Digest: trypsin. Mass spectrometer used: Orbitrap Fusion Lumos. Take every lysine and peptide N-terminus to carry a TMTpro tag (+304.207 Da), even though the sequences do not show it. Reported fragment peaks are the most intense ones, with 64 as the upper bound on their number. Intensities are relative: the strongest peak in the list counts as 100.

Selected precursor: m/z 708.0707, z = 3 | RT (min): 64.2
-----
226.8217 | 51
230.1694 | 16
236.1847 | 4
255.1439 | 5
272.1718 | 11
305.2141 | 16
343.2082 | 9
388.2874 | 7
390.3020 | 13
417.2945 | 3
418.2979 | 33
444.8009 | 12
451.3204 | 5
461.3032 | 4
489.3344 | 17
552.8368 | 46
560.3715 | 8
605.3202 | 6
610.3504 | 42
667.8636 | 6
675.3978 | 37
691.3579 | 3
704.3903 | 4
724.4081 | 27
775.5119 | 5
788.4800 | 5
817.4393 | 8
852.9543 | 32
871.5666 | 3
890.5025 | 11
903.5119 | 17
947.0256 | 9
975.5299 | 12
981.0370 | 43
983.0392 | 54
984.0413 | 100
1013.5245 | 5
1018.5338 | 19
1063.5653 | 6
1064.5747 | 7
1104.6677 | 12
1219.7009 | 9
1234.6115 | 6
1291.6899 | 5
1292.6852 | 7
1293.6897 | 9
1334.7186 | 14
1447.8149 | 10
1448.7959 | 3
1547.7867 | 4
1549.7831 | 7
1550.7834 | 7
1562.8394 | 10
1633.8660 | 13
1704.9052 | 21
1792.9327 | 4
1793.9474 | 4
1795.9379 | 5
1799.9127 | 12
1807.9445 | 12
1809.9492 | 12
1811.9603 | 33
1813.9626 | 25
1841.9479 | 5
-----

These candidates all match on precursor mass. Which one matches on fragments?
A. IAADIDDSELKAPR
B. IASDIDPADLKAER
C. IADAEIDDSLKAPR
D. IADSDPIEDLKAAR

Best fit: A
Match counts for b and y ions: 26 for A, 6 for B, 15 for C and 7 for D.

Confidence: confident
Identified fragments:
272.17 y2+
343.21 y3+
775.51 y4+
444.80 y5++
1104.67 y7+
552.84 y7++
1219.70 y8+
610.35 y8++
1334.72 y9+
667.86 y9++
1447.81 y10+
724.41 y10++
1562.84 y11+
1633.87 y12+
817.44 y12++
1704.91 y13+
852.95 y13++
418.30 b1+
489.33 b2+
560.37 b3+
675.40 b4+
788.48 b5+
903.51 b6+
1018.53 b7+
1234.61 b9+
890.50 b11++
255.14 y2-NH3+
871.57 y5-NH3+
390.30 a1+
305.21 tag ion